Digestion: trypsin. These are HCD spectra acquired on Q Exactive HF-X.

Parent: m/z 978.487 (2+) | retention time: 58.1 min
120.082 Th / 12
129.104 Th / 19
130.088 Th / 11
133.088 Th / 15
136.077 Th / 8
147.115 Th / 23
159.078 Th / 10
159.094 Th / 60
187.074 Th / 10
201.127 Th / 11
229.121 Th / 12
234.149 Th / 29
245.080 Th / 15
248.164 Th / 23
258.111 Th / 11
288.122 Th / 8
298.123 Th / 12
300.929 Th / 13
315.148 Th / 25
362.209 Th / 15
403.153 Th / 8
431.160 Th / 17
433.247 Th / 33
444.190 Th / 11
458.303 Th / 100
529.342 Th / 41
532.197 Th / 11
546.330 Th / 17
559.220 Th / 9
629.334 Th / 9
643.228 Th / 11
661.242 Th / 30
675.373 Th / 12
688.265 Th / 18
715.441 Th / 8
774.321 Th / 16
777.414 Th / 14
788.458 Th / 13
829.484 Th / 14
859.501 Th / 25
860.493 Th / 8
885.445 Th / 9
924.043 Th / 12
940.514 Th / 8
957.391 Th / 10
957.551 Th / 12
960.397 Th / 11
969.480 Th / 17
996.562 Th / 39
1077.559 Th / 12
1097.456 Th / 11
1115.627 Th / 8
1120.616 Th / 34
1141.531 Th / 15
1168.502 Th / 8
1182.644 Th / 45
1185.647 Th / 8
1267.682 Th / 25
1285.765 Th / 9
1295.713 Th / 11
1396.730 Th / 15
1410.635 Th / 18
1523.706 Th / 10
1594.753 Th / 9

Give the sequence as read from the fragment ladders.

Since the precursor at m/z 978.487 has charge 2+, its neutral mass is 1954.959 Da.

With water plus a proton (19.018) as the starting point, the y ladder from the C-terminus reads:
y1 147.115: +128.097 = K
y2 234.149: +87.034 = S
y3 362.209: +128.060 = Q
y4 433.247: +71.038 = A
y5 546.330: +113.083 = L/I
y6 675.373: +129.043 = E
y7 788.458: +113.085 = L/I
y8 859.501: +71.043 = A
y9 996.562: +137.061 = H
y10 1182.644: +186.082 = W
y11 1295.713: +113.069 = L/I
From the last y ion to the intact peptide (MH+): 660.25 = an unassigned stretch

The b-ion series, read from the N-terminus, with a start of 1.007 (one proton):
b? 187.074: +186.067 = a gap consistent with W, or A + D, or E + G
b? 288.122: +101.048 = T
b? 403.153: +115.031 = D
b? 532.197: +129.044 = E
b? 661.242: +129.045 = E
b? 774.321: +113.079 = L/I
b? 960.397: +186.076 = W
b? 1097.456: +137.059 = H
b? 1168.502: +71.046 = A
b? 1410.635: +242.133 = a gap consistent with E + L/I, or K + N
b? 1523.706: +113.071 = L/I
b? 1594.753: +71.047 = A
Delta (MH+ - H2O - last b): 343.20 = an unassigned stretch

These singly charged ions give only part of the sequence: [186.067 Da]TDEELWHALELAQSK. Each L may be isoleucine.

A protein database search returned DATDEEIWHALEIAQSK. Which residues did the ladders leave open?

- DA: calculated 186.064, observed 186.067
The peptide's calculated mass is 1954.927 Da.

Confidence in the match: 85%
Close rivals: DATDEELWHALEIAQSK, 15%
Peak assignments for the first candidate: y1 at 147.115, y2 at 234.149, y3 at 362.209, y4 at 433.247, y5 at 546.330, y6 at 675.373, y7 at 788.458, y8 at 859.501, y9 at 996.562, y10 at 1182.644, y11 at 1295.713, y13++ at 777.414, y15++ at 885.445, b2 at 187.074, b3 at 288.122, b4 at 403.153, b5 at 532.197, b6 at 661.242, b7 at 774.321, b8 at 960.397, b9 at 1097.456, b10 at 1168.502, b12 at 1410.635, b13 at 1523.706, b14 at 1594.753, y1-H2O at 129.104, y1-NH3 at 130.088, b6-H2O at 643.228, a2 at 159.078, precursor-H2O++ at 969.480, int. DE at 245.080, W immonium at 159.094